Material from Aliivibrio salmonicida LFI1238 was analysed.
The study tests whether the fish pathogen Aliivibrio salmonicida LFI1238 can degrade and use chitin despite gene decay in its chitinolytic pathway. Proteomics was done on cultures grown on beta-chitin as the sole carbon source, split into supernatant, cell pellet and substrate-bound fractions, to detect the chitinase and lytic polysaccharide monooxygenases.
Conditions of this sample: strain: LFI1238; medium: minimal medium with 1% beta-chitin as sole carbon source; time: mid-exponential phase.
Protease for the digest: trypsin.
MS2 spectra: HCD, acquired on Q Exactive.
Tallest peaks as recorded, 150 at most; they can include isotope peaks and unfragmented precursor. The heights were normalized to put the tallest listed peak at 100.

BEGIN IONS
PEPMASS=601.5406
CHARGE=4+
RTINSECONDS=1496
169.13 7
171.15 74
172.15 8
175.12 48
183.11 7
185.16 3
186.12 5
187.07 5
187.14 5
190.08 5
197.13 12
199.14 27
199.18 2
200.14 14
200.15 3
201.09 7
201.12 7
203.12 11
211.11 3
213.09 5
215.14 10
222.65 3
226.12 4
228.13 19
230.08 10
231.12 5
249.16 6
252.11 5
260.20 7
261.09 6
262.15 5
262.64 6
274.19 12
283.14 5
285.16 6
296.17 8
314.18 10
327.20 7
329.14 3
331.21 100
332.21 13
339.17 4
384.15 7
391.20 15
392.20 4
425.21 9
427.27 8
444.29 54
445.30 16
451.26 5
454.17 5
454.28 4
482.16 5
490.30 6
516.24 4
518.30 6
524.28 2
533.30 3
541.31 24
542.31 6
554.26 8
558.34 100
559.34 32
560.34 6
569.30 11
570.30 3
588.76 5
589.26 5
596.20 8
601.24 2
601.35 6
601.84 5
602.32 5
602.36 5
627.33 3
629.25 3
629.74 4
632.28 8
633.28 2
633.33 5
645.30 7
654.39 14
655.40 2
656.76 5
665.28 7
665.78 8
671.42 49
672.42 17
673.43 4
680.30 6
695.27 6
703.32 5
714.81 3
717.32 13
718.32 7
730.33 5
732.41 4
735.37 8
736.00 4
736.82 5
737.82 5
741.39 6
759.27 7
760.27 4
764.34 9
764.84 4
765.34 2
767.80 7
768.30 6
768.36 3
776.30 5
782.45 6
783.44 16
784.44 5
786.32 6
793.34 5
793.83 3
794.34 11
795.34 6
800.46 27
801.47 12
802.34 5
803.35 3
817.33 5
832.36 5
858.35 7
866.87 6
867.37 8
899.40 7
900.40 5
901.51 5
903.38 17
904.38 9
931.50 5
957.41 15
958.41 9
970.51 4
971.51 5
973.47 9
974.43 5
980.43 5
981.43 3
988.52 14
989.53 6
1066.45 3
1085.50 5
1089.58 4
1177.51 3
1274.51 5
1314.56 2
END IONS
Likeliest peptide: VVDDNHNYKNDTGMELNLGVR
Estimated confidence: 99%
Other contenders: n/a
Theoretical neutral mass: 2402.1285 Da
Error: +2.0 ppm
Matched intensity: 62%
Precursor neutral mass: 2402.133 Da
Identified fragments: 171.15 [a2] | 172.15 [a2 isotope] | 175.12 [y1] | 199.14 [b2] | 200.14 [int LN-CO] | 200.15 [b2 isotope] | 222.65 [y4++] | 228.13 [int LN] | 230.08 [int DN] | 252.11 [int NH] | 261.09 [int ME] | 274.19 [y2] | 285.16 [int NLG] | 314.18 [y3-NH3] | 331.21 [y3] | 332.21 [y3 isotope] | 427.27 [y4-NH3] | 444.29 [y4] | 445.30 [y4 isotope] | 482.16 [int DDNH] | 541.31 [y5-NH3] | 542.31 [y5-NH3 isotope] | 558.34 [y5] | 559.34 [y5 isotope] | 560.34 [y5 2nd isotope] | 654.39 [y6-NH3] | 655.40 [y6-NH3 isotope] | 671.42 [y6] | 672.42 [y6 isotope] | 673.43 [y6 2nd isotope] | 680.30 [b6] | 736.82 [b13++] | 782.45 [y7-H2O] | 783.44 [y7-NH3] | 784.44 [y7-NH3 isotope] | 793.34 [b14-H2O++] | 793.83 [b14-H2O++ isotope] | 794.34 [b7] | 795.34 [b7 isotope] | 800.46 [y7] | 801.47 [y7 isotope] | 802.34 [b14++] | 858.35 [b15-NH3++] | 866.87 [b15++] | 867.37 [b15++ isotope] | 931.50 [y8] | 957.41 [b8] | 958.41 [b8 isotope] | 970.51 [y9-H2O] | 971.51 [y9-NH3] | 980.43 [b17++] | 988.52 [y9] | 989.53 [y9 isotope] | 1085.50 [b9] | 1089.58 [y10] | 1314.56 [b11]